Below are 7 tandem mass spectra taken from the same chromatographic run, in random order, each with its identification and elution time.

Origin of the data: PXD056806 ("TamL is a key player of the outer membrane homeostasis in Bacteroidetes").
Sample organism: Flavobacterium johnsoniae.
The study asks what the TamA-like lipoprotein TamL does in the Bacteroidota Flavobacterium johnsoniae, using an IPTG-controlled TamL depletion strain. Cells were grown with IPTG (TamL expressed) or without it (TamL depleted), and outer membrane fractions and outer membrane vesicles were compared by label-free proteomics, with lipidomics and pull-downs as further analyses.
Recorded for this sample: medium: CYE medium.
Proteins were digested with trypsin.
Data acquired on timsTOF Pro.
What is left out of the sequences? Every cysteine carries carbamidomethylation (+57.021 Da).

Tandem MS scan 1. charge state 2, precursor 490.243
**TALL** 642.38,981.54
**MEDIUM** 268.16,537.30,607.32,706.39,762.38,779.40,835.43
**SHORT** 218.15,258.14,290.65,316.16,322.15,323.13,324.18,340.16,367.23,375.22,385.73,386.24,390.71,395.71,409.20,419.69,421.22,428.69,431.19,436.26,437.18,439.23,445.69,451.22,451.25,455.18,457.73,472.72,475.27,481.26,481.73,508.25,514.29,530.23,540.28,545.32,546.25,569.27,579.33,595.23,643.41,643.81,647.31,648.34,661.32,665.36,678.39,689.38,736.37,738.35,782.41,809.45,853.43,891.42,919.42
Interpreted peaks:
m/z 218.15: y2 +AK
m/z 436.26: y4 +FA
m/z 537.30: y5 +T
m/z 665.36: y6 +Q
m/z 779.40: y7 +N
m/z 648.34: y6-NH3
m/z 324.18: y6-H2O++
m/z 762.38: y7-NH3
m/z 891.42: y8-NH3
m/z 481.73: precursor-NH3++
Best hit: AENQTFAAK, probability 99%
Elution time: 9.9 minutes

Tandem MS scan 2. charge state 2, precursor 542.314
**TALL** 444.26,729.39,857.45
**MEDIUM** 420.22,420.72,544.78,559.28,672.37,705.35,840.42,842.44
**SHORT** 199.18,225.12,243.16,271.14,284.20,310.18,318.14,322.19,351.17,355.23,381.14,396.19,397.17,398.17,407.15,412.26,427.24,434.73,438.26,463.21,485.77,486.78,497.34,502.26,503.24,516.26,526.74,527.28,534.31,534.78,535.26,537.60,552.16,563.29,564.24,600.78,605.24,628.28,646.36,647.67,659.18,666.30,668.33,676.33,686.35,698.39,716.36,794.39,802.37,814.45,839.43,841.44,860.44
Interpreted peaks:
m/z 444.26: y4
m/z 559.28: y5 +D
m/z 672.37: y6 +L
m/z 729.39: y7 +G
m/z 857.45: y8 +Q
m/z 355.23: b3 +ILQ
m/z 412.26: b4 +G
m/z 271.14: y5-H2O++
m/z 839.43: y8-H2O
m/z 840.42: y8-NH3
m/z 420.22: y8-H2O++
m/z 199.18: a2
Best hit: ILQGLDPATR, probability 99%
Elution time: 65.0 minutes

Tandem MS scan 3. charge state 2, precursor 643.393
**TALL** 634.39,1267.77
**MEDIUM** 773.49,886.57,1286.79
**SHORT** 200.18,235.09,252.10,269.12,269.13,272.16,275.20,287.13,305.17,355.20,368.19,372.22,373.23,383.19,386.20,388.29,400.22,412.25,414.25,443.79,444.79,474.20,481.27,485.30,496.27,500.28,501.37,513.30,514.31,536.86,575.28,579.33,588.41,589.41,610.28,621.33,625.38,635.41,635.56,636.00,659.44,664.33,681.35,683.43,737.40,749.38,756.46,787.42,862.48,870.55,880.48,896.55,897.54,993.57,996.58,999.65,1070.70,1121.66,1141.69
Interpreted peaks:
m/z 275.20: y2 +KK
m/z 388.29: y3 +L
m/z 501.37: y4 +I
m/z 588.41: y5 +S
m/z 659.44: y6 +A
m/z 773.49: y7 +N
m/z 886.57: y8 +L
m/z 443.79: y8++
m/z 999.65: y9 +L
m/z 1070.70: y10 +A
m/z 287.13: b3 +QSA
m/z 400.22: b4 +L
m/z 513.30: b5 +L
m/z 756.46: y7-NH3
m/z 269.13: b3-H2O
m/z 383.19: b4-NH3
m/z 496.27: b5-NH3
m/z 681.35: b7-NH3
m/z 880.48: b9-H2O
m/z 993.57: b10-H2O
m/z 1121.66: b11-H2O
m/z 485.30: a5
m/z 634.39: precursor-H2O++
m/z 272.16: SAL internal
m/z 386.20: LNAS internal
Best hit: QSALLNASILKK, probability 99%
Elution time: 50.7 minutes

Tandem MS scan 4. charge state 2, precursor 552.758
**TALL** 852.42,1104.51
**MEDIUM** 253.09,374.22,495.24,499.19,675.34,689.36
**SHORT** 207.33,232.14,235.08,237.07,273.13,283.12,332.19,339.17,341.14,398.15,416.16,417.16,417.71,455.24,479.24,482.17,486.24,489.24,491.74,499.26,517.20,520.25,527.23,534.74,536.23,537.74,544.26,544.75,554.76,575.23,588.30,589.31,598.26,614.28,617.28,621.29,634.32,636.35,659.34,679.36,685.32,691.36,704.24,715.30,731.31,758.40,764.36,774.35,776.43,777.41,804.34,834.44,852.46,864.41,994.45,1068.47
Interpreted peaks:
m/z 232.14: y2 +GR
m/z 374.22: y4 +AA
m/z 489.24: y5 +D
m/z 588.30: y6 +V
m/z 689.36: y7 +T
m/z 852.42: y8 +Y
m/z 495.24: y9++ +H
m/z 253.09: b2 +DH
m/z 416.16: b3 +Y
m/z 517.20: b4 +T
m/z 731.31: b6 +VD
m/z 417.71: y8-H2O++
m/z 486.24: y9-H2O++
m/z 398.15: b3-H2O
m/z 499.19: b4-H2O
m/z 598.26: b5-H2O
m/z 1104.51: precursor
Best hit: DHYTVDAAGR, probability 99%
Elution time: 11.7 minutes

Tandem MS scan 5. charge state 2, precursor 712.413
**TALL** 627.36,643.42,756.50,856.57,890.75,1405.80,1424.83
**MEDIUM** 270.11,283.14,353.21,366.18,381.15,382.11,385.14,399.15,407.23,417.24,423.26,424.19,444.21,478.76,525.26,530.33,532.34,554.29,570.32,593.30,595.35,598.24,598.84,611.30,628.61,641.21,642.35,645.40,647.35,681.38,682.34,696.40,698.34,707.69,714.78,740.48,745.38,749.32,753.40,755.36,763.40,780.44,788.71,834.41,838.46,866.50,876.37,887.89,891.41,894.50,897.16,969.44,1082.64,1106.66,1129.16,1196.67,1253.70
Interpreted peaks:
m/z 417.24: y4
m/z 530.33: y5 +L
m/z 643.42: y6 +I
m/z 756.50: y7 +L
m/z 1196.67: y11
m/z 598.84: y11++
m/z 1253.70: y12 +G
m/z 627.36: y12++
m/z 894.50: b9
m/z 1106.66: b11 +LV
m/z 763.40: b8-H2O
m/z 866.50: a9
m/z 270.11: GPD internal
m/z 399.15: GPDQ(deam) internal
m/z 554.29: PDQ(deam)VL internal
Best hit: GLGPDQ(deam)VLILVNGK, probability 95%
Elution time: 76.2 minutes

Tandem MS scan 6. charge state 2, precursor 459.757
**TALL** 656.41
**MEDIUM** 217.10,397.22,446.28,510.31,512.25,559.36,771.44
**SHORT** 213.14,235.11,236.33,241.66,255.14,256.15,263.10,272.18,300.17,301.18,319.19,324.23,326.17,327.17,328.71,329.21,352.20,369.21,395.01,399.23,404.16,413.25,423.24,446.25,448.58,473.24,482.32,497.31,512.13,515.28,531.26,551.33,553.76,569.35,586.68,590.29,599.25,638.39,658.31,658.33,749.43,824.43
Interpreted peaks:
m/z 446.28: y3 +WLK
m/z 559.36: y4 +I
m/z 656.41: y5 +P
m/z 328.71: y5++
m/z 771.44: y6 +D
m/z 263.10: b2 +FD
m/z 473.24: b4 +PI
m/z 235.11: a2
m/z 272.18: IW-CO internal
m/z 300.17: IW internal
m/z 326.17: DPI internal
m/z 397.22: PIW internal
m/z 510.31: PIWL internal
m/z 512.25: DPIW internal
Best hit: FDPIWLK, probability 90%
Elution time: 69.1 minutes

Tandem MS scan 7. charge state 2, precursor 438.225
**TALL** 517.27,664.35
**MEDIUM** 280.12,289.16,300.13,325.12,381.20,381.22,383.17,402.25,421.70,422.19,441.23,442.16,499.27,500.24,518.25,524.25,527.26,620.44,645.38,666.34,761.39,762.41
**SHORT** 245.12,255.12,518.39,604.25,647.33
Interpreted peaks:
m/z 289.16: y2 +NR
m/z 402.25: y3 +L
m/z 517.27: y4 +D
m/z 664.35: y5 +F
m/z 761.39: y6 +P
m/z 381.20: y6++
m/z 499.27: y4-H2O
m/z 500.24: y4-NH3
m/z 647.33: y5-NH3
Best hit: NPFDLNR, probability 99%
Elution time: 60.2 minutes